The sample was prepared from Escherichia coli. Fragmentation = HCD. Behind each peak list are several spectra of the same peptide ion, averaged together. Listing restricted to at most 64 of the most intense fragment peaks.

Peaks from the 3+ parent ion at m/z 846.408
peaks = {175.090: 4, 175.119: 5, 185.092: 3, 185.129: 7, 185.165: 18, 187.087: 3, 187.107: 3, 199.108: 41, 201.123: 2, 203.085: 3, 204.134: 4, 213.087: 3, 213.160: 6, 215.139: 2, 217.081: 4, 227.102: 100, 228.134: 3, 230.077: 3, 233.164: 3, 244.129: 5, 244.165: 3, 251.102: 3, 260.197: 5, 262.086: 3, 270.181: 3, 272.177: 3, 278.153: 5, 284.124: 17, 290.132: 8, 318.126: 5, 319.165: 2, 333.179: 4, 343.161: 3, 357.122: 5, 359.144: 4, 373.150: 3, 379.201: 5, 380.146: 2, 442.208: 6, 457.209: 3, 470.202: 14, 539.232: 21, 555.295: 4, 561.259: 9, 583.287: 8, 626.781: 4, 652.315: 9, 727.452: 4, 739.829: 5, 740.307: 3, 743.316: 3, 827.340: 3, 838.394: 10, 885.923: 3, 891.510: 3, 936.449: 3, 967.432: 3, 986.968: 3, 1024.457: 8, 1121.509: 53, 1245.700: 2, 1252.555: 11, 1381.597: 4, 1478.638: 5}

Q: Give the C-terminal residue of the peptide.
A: Lysine, symbol K.

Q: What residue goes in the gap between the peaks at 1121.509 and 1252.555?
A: Spacing 131.046 -> methionine (M), residue mass 131.040.

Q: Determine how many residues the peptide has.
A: It has 21 residues.

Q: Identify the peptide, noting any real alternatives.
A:
* NASFDRRVLPEMPGEWIC(+57.02)TMK - 99%

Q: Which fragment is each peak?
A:
278.153  y2
379.201  y3
539.232  y4
652.315  y5
838.394  y6
967.432  y7
1024.457  y8
1121.509  y9
561.259  y9^2+
1252.555  y10
626.781  y10^2+
1381.597  y11
1478.638  y12
739.829  y12^2+
284.124  int PGE
373.150  int GEW
470.202  int PGEW
583.287  int PGEWI
743.316  int PGEWIC(+57.02)

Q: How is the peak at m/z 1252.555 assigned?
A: m/z 1252.555 is labelled y10, which refers to the last 10 residues (MPGEWICTMK), charge 1+.

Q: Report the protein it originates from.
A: Exodeoxyribonuclease 10 (exoX, P0AEK0), residues 81 to 101.

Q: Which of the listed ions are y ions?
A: y2, y3, y4, y5, y6, y7, y8, y9, y10, y11 and y12.